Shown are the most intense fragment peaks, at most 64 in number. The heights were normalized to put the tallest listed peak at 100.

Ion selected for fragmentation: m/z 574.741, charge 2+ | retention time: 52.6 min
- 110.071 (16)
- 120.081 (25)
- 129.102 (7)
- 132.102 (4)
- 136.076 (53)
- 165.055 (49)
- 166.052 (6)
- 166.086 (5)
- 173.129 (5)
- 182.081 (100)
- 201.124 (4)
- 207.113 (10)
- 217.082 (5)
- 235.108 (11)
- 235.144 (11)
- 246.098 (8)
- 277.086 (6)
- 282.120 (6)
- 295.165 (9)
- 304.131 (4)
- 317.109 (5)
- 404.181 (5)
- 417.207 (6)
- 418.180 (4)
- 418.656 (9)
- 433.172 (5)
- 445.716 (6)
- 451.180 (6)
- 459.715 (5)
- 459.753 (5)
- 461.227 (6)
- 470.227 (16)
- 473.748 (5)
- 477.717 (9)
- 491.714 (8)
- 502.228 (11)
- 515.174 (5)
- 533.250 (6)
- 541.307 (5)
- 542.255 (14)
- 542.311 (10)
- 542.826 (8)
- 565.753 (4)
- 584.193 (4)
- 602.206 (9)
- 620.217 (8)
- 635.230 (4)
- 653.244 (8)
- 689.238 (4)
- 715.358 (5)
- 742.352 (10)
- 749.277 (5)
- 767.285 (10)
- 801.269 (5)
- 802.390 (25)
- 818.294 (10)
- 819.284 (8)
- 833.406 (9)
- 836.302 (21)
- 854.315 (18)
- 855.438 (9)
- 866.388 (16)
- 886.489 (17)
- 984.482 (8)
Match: FSSESDNSLY
Est. probability: 0.99
PTMs: none | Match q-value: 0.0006 | Organism: Homo sapiens | Observed mass: 1147.467 Da | Residues whose order the peaks leave open: F1-S2, S3-E4, S5-D6
Annotated peaks: y1 +Y = 182.081, y2 +L = 295.165, b2 +FS = 235.108, b4 +SE = 451.180, b6 +SD = 653.244, b7 +N = 767.285, b8 +S = 854.315, b3-H2O = 304.131, b4-H2O = 433.172, b6-H2O = 635.230, b7-H2O = 749.277, b8-H2O = 836.302, a2 = 207.113, internal SL-CO = 173.129, internal SL = 201.124, internal SE = 217.082, internal SDN = 317.109, F immonium = 120.081, Y immonium = 136.076

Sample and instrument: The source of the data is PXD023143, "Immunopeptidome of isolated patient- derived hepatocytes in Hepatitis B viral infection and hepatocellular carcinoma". The sample is from Homo sapiens. Recorded for this sample: extract: HLA-I bound peptides (immunoprecipitation). Digestion enzyme: none used. Instrument used: Orbitrap Fusion Lumos. Fragmentation used: HCD.